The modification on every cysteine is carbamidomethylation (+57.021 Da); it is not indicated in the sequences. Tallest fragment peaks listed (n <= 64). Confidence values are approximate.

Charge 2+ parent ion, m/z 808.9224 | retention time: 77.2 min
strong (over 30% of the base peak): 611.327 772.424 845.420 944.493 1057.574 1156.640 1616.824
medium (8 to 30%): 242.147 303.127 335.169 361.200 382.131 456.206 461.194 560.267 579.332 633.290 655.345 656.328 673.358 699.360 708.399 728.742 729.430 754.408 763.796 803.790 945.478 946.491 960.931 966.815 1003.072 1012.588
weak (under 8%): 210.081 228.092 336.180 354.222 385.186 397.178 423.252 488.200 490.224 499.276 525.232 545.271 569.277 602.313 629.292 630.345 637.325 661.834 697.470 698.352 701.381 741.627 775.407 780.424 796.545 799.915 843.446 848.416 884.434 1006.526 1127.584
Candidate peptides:
#1 ASSSQVLVFSYIGMK: secure, 99%
Elemental formula: C73H117N17O22S
Theoretical neutral mass: 1615.8280 Da
Precursor error: +1.4 ppm
Explained intensity: 56%
Order not fixed by the main ion series: A1-Q5, Y11-I12, G13-K15
Peak identities: 335.169 -> y3; 461.194 -> b5; 560.267 -> b6; 611.327 -> y5; 655.345 -> b7-H2O; 656.328 -> b7-NH3; 673.358 -> b7; 698.352 -> y6; 754.408 -> b8-H2O; 772.424 -> b8; 799.915 -> prec-H2O 2+; 845.420 -> y7; 944.493 -> y8; 1006.526 -> b10; 1057.574 -> y9; 1156.640 -> y10; 1616.824 -> prec

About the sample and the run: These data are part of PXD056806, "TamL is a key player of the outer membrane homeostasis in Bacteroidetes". The analysed material came from Flavobacterium johnsoniae. The sample: medium: CYE medium. Cleaved with trypsin. Instrument = timsTOF Pro.